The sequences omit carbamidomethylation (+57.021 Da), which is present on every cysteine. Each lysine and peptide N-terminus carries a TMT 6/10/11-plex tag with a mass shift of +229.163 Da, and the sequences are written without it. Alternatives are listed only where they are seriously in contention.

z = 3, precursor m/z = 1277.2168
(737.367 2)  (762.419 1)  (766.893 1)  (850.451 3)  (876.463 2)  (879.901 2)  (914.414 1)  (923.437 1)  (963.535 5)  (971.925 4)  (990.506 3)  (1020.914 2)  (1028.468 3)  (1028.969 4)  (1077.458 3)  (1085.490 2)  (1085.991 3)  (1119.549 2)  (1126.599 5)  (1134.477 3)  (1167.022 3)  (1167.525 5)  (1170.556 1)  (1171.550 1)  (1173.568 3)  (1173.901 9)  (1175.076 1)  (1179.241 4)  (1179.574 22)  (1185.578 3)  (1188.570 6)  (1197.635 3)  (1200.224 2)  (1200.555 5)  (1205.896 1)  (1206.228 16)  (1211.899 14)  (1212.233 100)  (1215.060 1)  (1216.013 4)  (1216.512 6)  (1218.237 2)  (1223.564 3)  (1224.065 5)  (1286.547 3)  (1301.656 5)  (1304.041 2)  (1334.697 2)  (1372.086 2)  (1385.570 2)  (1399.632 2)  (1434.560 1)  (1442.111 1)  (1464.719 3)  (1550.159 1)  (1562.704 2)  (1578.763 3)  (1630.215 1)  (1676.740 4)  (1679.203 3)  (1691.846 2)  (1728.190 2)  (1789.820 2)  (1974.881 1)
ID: EYSQILYAHS[Phospho]QES[Phospho]DINYIS[Phospho]ENNQEEK (98%)
Theoretical neutral mass: 3828.6252 Da | Intensity explained: 35% | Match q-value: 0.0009 | Protein's organism: Plasmodium falciparum | Precursor neutral mass: 3828.629 Da | Residues the ladder does not order: E1-Q4, S10-E12, S13-D14, Q23-K26
What each peak is:
y4: 762.42
y5: 876.46
y6: 990.51
y7: 1119.55
y8: 1286.55
y9: 1399.63
y10: 1562.70
y11: 1676.74
y12: 1789.82
b4: 737.37
b5: 850.45
b6: 963.54
b7: 1126.60
b8: 1197.64
b9: 1334.70
b12 2+: 879.90
b14 2+: 1020.91
b15 2+: 1077.46
b16 2+: 1134.48
b17 2+: 1216.01
y8-H3PO4: 1188.57
y9-H3PO4: 1301.66
y10-H3PO4: 1464.72
y11-H3PO4: 1578.76
y12-H3PO4: 1691.85
b13-H3PO4 2+: 914.41
b14-H3PO4 2+: 971.93
b15-H3PO4 2+: 1028.47
b16-H3PO4 2+: 1085.49
b17-H3PO4 2+: 1167.02
b18-H3PO4 2+: 1223.56
b15-H3PO4 2+ isotope: 1028.97
b16-H3PO4 2+ isotope: 1085.99
b17-H3PO4 2+ isotope: 1167.53
b17 2+ isotope: 1216.51
b18-H3PO4 2+ isotope: 1224.07

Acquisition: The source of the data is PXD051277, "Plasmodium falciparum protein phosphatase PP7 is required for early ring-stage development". Sample organism: Plasmodium falciparum 3D7. Sample conditions: strain: 3D7 DiCre PP7-HA:loxP; material: schizonts (saponin-lysed parasite pellet); medium: RPMI 1640 with Albumax II in human erythrocytes; extract: SMOAC phosphopeptide enrichment, basic reversed-phase fractionation; tmt channels: vehicle (DMSO) vs rapamycin-induced PP7 disruption, 5 each; fraction: fraction 4. Enzymatic digestion was performed using trypsin. The peptide ions were fragmented by CID; the mass spectrometer was Orbitrap Eclipse.